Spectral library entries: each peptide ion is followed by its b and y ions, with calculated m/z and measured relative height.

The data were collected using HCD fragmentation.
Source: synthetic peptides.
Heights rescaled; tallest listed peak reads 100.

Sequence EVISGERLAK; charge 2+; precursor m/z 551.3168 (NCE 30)
(147.113,35%) "y1"
(218.150,8%) "y2"
(229.118,63%) "b2"
(342.202,7%) "b3"
(380.719,15%) "y7 2+"
(437.261,52%) "y8 2+"
(486.795,11%) "y9 2+"
(673.399,31%) "y6"
(760.431,100%) "y7"
(771.400,4%) "b7"
(873.515,65%) "y8"
(884.484,3%) "b8"
(955.521,9%) "b9"

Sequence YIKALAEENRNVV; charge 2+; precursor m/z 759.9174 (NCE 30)
(277.155,15%) "b2"
(405.250,7%) "b3"
(476.287,47%) "b4"
(589.371,24%) "b5"
(601.342,12%) "y5"
(621.844,100%) "y11 2+"
(651.844,20%) "b11 2+"
(660.408,10%) "b6"
(678.386,14%) "y12 2+"
(701.378,28%) "b12 2+"
(730.384,13%) "y6"
(859.427,37%) "y7"
(930.464,72%) "y8"
(1043.548,60%) "y9"
(1114.585,80%) "y10"
(1242.680,33%) "y11"

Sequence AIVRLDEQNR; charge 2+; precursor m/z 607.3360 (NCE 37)
(175.119,55%) "y1"
(185.128,72%) "b2"
(284.197,8%) "b3"
(289.162,9%) "y2"
(417.220,38%) "y3"
(440.298,29%) "b4"
(465.741,8%) "y7 2+"
(515.275,13%) "y8 2+"
(546.263,100%) "y4"
(553.382,7%) "b5"
(571.817,4%) "y9 2+"
(661.290,41%) "y5"
(668.409,98%) "b6"
(774.374,66%) "y6"
(797.452,42%) "b7"
(925.510,23%) "b8"
(1039.553,21%) "b9"

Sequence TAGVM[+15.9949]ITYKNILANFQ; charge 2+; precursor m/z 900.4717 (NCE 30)
(147.076,73%) "y1"
(173.092,10%) "b2"
(230.114,49%) "b3"
(294.145,100%) "y2"
(329.182,26%) "b4"
(408.188,16%) "y3"
(476.217,24%) "b5"
(479.225,16%) "y4"
(548.279,7%) "b10 2+"
(589.301,18%) "b6"
(592.309,8%) "y5"
(604.821,11%) "b11 2+"
(606.325,6%) "y10 2+"
(690.349,13%) "b7"
(853.412,10%) "b8"
(947.531,11%) "y8"
(1095.550,14%) "b10"
(1110.594,8%) "y9"
(1208.634,21%) "b11"
(1211.642,8%) "y10"
(1321.718,14%) "b12"
(1324.726,13%) "y11"
(1392.755,7%) "b13"
(1471.761,6%) "y12"
(1506.798,12%) "b14"

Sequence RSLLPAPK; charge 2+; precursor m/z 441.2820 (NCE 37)
(147.113,33%) "y1"
(244.166,100%) "y2"
(284.184,2%) "b5 2+"
(315.203,5%) "y3"
(357.224,17%) "b3"
(412.255,6%) "y4"
(470.309,86%) "b4"
(567.361,16%) "b5"
(638.398,91%) "b6"

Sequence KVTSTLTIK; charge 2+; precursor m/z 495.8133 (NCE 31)
(147.113,31%) "y1"
(228.171,10%) "b2"
(260.197,10%) "y2"
(329.218,4%) "b3"
(361.245,9%) "y3"
(575.376,3%) "y5"
(630.382,3%) "b6"
(662.408,13%) "y6"
(731.430,8%) "b7"
(763.456,100%) "y7"
(844.514,8%) "b8"
(862.524,47%) "y8"

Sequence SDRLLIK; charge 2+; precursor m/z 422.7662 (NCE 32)
(147.113,41%) "y1"
(203.066,1%) "b2"
(236.629,1%) "b4 2+"
(260.197,11%) "y2"
(293.171,2%) "b5 2+"
(321.737,5%) "y5 2+"
(359.167,12%) "b3"
(373.281,1%) "y3"
(472.251,23%) "b4"
(585.336,100%) "b5"
(642.466,1%) "y5"
(698.420,40%) "b6"
(757.493,1%) "y6"

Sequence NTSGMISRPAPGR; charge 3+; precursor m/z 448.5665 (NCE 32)
(175.119,13%) "y1"
(216.098,10%) "b2"
(329.193,3%) "y3"
(370.712,12%) "y7 2+"
(400.230,26%) "y4"
(427.254,20%) "y8 2+"
(492.774,10%) "y9 2+"
(497.283,17%) "y5"
(521.285,58%) "y10 2+"
(564.801,100%) "y11 2+"
(615.325,15%) "y12 2+"

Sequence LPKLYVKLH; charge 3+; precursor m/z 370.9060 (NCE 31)
(156.077,100%) "y1"
(211.144,4%) "b2"
(248.666,2%) "y4 2+"
(269.161,36%) "y2"
(330.197,2%) "y5 2+"
(339.239,32%) "b3"
(386.739,5%) "y6 2+"
(397.256,33%) "y3"
(421.779,2%) "b7 2+"
(450.787,41%) "y7 2+"
(452.323,2%) "b4"
(478.321,2%) "b8 2+"
(496.324,26%) "y4"
(499.313,65%) "y8 2+"
(615.386,4%) "b5"
(659.388,43%) "y5"
(714.455,2%) "b6"
(772.472,56%) "y6"
(842.550,7%) "b7"
(900.567,10%) "y7"

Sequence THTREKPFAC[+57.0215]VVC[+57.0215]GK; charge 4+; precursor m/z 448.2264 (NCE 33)
(147.113,12%) "y1"
(204.134,35%) "y2"
(239.114,36%) "b2"
(248.635,1%) "b4 2+"
(340.162,3%) "b3"
(356.858,4%) "b9 3+"
(361.670,2%) "y6 2+"
(364.165,100%) "y3"
(410.201,6%) "b10 3+"
(425.730,3%) "b7 2+"
(443.224,1%) "b11 3+"
(463.233,91%) "y4"
(496.263,4%) "b4"
(499.264,10%) "b8 2+"
(517.931,6%) "y13 3+"
(534.783,17%) "b9 2+"
(562.302,36%) "y5"
(563.617,6%) "y14 3+"
(583.296,1%) "y10 2+"
(614.798,26%) "b10 2+"
(664.332,6%) "b11 2+"
(722.332,13%) "y6"
(753.400,7%) "b6"
(793.370,3%) "y7"

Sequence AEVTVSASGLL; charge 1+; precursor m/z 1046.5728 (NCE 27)
(201.087,25%) "b2"
(245.186,8%) "y2"
(300.155,52%) "b3"
(302.207,8%) "y3"
(389.239,19%) "y4"
(401.203,100%) "b4"
(460.277,13%) "y5"
(500.271,75%) "b5"
(547.309,81%) "y6"
(587.304,48%) "b6"
(646.377,15%) "y7"
(658.341,58%) "b7"
(745.373,38%) "b8"
(747.425,19%) "y8"
(802.394,62%) "b9"
(846.493,6%) "y9"
(915.478,62%) "b10"

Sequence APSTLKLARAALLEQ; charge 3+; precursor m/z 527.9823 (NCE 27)
(147.076,52%) "y1"
(169.097,4%) "b2"
(256.129,2%) "b3"
(276.119,4%) "y2"
(357.177,2%) "b4"
(469.793,1%) "b9 2+"
(470.261,3%) "b5"
(505.311,2%) "b10 2+"
(540.830,11%) "b11 2+"
(597.372,49%) "b12 2+"
(653.914,65%) "b13 2+"
(707.425,4%) "y13 2+"
(711.440,1%) "b7"
(718.435,100%) "b14 2+"
(755.951,2%) "y14 2+"
(938.578,1%) "b9"
(1080.652,1%) "b11"
(1193.736,2%) "b12"

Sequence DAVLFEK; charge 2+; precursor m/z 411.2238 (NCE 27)
(147.113,18%) "y1"
(187.071,67%) "b2"
(268.658,3%) "y4 2+"
(276.155,32%) "y2"
(286.140,23%) "b3"
(318.192,6%) "y5 2+"
(399.224,2%) "b4"
(423.224,63%) "y3"
(536.308,100%) "y4"
(635.376,75%) "y5"
(706.413,2%) "y6"

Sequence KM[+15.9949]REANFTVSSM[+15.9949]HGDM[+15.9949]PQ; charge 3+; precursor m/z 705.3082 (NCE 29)
(147.076,21%) "y1"
(244.129,100%) "y2"
(373.684,4%) "b6 2+"
(391.165,4%) "y3"
(447.219,9%) "b7 2+"
(497.742,24%) "b8 2+"
(511.189,1%) "y9 2+"
(547.277,13%) "b9 2+"
(563.213,1%) "y5"
(590.793,5%) "b10 2+"
(632.318,3%) "b5"
(634.309,1%) "b11 2+"
(700.272,4%) "y6"
(707.826,1%) "b12 2+"
(746.361,4%) "b6"
(776.356,4%) "b13 2+"
(804.867,2%) "b14 2+"
(847.307,1%) "y7"
(862.380,17%) "b15 2+"
(919.893,3%) "y16 2+"
(934.339,5%) "y8"
(935.898,35%) "b16 2+"
(984.424,2%) "b17 2+"
(993.411,2%) "y17 2+"
(994.477,3%) "b8"
(1021.371,13%) "y9"
(1093.546,3%) "b9"
(1120.440,5%) "y10"
(1221.487,2%) "y11"